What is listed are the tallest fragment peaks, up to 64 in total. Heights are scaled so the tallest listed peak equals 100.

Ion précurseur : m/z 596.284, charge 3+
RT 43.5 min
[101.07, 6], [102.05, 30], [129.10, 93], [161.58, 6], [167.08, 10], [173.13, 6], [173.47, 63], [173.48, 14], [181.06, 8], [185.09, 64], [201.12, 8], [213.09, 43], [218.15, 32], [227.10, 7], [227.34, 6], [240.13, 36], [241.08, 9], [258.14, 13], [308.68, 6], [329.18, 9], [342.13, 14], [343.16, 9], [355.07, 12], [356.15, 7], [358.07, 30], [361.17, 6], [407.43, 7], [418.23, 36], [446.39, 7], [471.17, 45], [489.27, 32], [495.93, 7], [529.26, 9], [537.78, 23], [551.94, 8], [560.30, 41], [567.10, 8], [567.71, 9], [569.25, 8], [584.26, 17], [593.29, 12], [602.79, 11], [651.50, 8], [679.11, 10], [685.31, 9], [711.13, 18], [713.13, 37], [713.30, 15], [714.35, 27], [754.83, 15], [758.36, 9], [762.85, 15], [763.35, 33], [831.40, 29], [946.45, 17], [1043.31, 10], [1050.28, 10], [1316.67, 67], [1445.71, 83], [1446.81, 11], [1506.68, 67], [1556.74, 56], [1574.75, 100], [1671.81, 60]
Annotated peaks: 218.15: y2, 418.23: y4, 489.27: y5, 560.30: y6, 946.45: y9, 537.78: y10++, 1316.67: y12, 1445.71: y13, 1574.75: y14, 1671.81: y15, 213.09: b2, 342.13: b3, 471.17: b4, 584.26: b5, 713.30: b6, 685.31: b12++, 201.12: y2-NH3, 329.18: y3-H2O, 593.29: y11-H2O++, 714.35: y13-H2O++, 1556.74: y14-H2O, 185.09: a2, 227.10: internal PE, 240.13: internal EK-H2O, 258.14: internal EK, 343.16: internal AAAE, 356.15: internal PEE, 101.07: imm Q, 102.05: imm E
Possible sequences:
  DPEEIEKEEQAAAEKA: confident
Modifications: none | Chemical formula: C74H119N19O32 | Explained intensity: 60% | Measured neutral mass: 1785.830 Da | Residues the ladder does not order: E8-Q10, A13-E14, K15-A16

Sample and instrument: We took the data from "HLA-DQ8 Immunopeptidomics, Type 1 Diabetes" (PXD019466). Species of origin: Homo sapiens. Experimental condition: material: B lymphoblastoid cells (EBV-transformed), HLA-DQ8 immunopurified peptides; extract: anti-HLA-DQ immunoaffinity, acid elution. No digest: the peptides were measured without adding a protease. The measurements were made on Orbitrap Fusion.